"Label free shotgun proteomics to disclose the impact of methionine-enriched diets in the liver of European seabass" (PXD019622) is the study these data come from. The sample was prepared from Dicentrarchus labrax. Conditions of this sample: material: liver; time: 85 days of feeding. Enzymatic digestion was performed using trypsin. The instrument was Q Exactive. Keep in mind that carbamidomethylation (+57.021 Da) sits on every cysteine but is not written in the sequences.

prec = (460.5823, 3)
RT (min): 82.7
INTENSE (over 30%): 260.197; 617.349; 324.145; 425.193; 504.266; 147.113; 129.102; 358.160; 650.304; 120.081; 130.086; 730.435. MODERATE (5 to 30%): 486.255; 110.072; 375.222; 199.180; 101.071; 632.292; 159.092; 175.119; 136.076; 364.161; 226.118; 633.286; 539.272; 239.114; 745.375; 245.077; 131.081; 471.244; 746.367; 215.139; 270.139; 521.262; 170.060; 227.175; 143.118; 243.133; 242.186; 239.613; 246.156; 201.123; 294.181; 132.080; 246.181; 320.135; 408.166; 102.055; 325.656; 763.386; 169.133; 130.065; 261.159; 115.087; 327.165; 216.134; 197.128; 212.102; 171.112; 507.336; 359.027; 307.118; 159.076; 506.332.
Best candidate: WHTPQIIEDLK
Reliability: 99%
Chemical formula: C64H98N16O18; Calculated mass: 1378.7245 Da; Precursor error: +0.4 ppm; Bond coverage: 8 of 10; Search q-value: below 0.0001; Precursor neutral mass: 1378.725 Da
Fragment assignments: y2 260.197; y5 617.349; b2 324.145; b3 425.193; y4 504.266; y1 147.113; y1-H2O 129.102; int. IED 358.160; b5 650.304; y1-NH3 130.086; y6 730.435; y4-H2O 486.255; imm. H 110.072; y3 375.222; int. II-CO 199.180; imm. Q 101.071; b5-H2O 632.292; imm. W 159.092; int. PQ 226.118; int. HT 239.114; b6-H2O 745.375; int. ED 245.077; int. IIED 471.244; b6-NH3 746.367; int. IE-CO 215.139; int. II 227.175; int. IE 243.133; y2-H2O 242.186; imm. E 102.055; b5^2 325.656; b6 763.386; int. TPQ 327.165